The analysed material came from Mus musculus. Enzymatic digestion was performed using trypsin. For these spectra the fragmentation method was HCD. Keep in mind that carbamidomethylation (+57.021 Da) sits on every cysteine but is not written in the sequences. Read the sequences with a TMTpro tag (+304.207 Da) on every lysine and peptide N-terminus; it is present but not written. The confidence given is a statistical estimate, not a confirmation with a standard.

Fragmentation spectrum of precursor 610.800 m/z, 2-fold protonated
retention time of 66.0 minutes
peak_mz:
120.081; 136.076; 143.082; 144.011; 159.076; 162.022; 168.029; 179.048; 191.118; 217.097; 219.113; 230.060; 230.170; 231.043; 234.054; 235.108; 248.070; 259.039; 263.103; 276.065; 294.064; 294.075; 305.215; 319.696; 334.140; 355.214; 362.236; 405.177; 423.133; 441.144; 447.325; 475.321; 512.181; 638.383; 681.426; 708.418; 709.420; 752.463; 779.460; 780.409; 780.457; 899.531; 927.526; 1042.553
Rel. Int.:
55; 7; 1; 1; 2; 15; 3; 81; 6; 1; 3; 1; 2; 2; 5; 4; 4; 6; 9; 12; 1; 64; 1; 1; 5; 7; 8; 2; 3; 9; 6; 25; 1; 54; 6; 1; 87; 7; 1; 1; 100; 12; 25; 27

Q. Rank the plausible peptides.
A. GLYAAFDC [0.99]

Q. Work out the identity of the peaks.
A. b5 at 780.457, b4 at 709.420, y1 at 179.048, y2 at 294.075, immonium F at 120.081, b3 at 638.383, b7 at 1042.553, b2 at 475.321, b6 at 927.526, y2-H2O at 276.065, a6 at 899.531, int FD at 263.103, y3 at 441.144, b1 at 362.236, a5 at 752.463, immonium Y at 136.076, a2 at 447.325, a4 at 681.426, int AF-CO at 191.118, int AFD at 334.140, int YA at 235.108, int AF at 219.113, y3-H2O at 423.133, int AAFD at 405.177, y4 at 512.181, intact tag at 305.215, int AA at 143.082

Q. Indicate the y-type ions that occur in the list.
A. y1, y2, y3 and y4.